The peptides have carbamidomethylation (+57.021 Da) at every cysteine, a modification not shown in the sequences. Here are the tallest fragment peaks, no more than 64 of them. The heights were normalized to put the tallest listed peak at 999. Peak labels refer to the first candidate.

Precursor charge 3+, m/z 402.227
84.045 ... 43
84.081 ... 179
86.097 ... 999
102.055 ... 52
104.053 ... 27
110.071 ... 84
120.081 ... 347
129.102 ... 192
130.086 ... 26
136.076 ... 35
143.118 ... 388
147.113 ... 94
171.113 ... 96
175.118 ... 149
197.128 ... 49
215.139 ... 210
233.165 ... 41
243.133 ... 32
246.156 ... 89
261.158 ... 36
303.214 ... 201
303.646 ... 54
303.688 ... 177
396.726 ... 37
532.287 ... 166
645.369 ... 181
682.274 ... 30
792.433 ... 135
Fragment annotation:
imm L/I	86.097
a2+	143.118
imm F	120.081
internal LE-CO	215.139
y2+	303.214
y5+	645.369
imm K-NH3	84.081
y4+	532.287
y1+	175.118
y6+	792.433
b2+	171.113
imm E	102.055
imm E-H2O	84.045
internal LF-CO	233.165
y6++	396.726
internal LF	261.158
internal LE	243.133
Peptide candidates:
1. GLELFINDKR	99%
Modifications: none
Chemical formula: C54H89N15O16
Calculated mass: 1203.6612 Da
Protein's organism: Streptococcus mutans
Measured neutral mass: 1203.659 Da

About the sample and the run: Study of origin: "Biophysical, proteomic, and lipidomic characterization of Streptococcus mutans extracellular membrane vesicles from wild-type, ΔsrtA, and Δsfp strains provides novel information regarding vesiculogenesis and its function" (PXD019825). This one is from Streptococcus mutans serotype C. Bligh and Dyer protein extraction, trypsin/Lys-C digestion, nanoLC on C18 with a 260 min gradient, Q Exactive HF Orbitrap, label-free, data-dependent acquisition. Sample details: material: cytoplasmic membrane; medium: Terleckyj defined medium; genotype: wild type. Protein digestion was performed with trypsin. Instrument of acquisition: Q Exactive HF.